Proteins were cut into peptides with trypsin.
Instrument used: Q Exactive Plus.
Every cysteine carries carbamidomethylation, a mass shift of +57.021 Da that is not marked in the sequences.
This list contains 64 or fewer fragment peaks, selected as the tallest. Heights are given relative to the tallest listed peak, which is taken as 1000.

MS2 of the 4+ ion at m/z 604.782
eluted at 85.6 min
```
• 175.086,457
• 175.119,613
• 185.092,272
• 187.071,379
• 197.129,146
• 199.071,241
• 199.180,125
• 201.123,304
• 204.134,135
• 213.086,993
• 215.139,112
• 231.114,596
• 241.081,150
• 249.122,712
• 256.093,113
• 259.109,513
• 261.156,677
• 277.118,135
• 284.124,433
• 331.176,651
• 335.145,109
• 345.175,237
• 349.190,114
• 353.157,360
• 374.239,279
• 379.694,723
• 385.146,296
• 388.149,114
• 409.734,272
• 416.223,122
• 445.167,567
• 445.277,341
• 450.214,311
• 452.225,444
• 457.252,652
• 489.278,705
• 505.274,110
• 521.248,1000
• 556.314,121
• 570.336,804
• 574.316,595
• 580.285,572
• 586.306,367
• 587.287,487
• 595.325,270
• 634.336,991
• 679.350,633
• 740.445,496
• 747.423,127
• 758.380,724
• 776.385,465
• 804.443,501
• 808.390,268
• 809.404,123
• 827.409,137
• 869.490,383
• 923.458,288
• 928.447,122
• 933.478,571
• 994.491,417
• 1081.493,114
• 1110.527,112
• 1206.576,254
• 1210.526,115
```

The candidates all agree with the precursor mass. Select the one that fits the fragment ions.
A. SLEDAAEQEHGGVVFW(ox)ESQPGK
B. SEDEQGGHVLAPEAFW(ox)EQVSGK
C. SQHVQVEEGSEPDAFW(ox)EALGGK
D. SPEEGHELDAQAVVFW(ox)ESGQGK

Option C. Matches (b and y ions) = 2 for A, 1 for B, 16 for C and 2 for D.

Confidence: strong, 90%
Marked peaks:
204.13 → y2 +GK
261.16 → y3 +G
374.24 → y4 +L
445.28 → y5 +A
574.32 → y6 +E
776.39 → y7 +W(ox)
923.46 → y8 +F
994.49 → y9 +A
1206.58 → y11 +PD
353.16 → b3 +SQH
452.23 → b4 +V
580.29 → b5 +Q
679.35 → b6 +V
808.39 → b7 +E
1081.49 → b10 +EGS
1210.53 → b11 +E
556.31 → y6-H2O
758.38 → y7-H2O
379.69 → y7-H2O++
199.07 → b2-NH3
335.15 → b3-H2O
331.18 → b6-H2O++
284.12 → int(PDA)